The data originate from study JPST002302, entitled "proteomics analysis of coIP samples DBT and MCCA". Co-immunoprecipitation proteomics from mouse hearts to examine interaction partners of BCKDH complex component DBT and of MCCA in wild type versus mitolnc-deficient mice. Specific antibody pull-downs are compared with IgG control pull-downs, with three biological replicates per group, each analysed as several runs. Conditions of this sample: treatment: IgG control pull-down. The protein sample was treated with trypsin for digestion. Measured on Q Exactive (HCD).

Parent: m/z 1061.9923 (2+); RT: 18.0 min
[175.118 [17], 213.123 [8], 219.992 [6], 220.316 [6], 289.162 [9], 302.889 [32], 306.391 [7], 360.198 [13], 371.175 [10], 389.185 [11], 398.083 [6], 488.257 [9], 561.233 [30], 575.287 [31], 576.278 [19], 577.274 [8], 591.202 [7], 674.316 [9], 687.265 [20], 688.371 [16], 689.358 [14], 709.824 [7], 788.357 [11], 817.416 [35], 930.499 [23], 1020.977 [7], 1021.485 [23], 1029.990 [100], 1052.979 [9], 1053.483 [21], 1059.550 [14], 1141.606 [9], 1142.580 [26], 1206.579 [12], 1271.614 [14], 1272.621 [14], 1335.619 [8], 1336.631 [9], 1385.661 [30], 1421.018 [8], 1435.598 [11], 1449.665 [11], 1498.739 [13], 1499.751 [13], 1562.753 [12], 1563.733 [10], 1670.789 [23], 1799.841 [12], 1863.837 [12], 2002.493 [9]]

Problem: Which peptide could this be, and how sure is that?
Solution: KMEGDLNEM[Oxidation]EIQ[Deamidated]LSQANR
Confidence in the match: secure, 98%

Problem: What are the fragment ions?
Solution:
1029.990  precursor-CH4SO^2
817.416  y7
575.287  y5
561.233  b5
1385.661  y12-CH4SO
1142.580  y10-CH4SO
1670.789  y15-CH4SO
930.499  y8
1053.483  precursor-NH3^2
175.118  y1
688.371  y6
1272.621  y11-CH4SO M+1
1059.550  y9
1271.614  y11-CH4SO
1499.751  y13-CH4SO M+1
1498.739  y13-CH4SO
360.198  y3
1206.579  y10
1863.837  y16
1562.753  y13
1799.841  y16-CH4SO
389.185  b3
1449.665  y12
788.357  b7
1435.598  b12
371.175  b3-H2O
674.316  b6
1052.979  precursor-H2O^2
1336.631  y11 M+1
289.162  y2
488.257  y4
1335.619  y11

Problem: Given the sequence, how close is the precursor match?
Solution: With a calculated m/z of 1061.9908, the error comes to +1.4 ppm.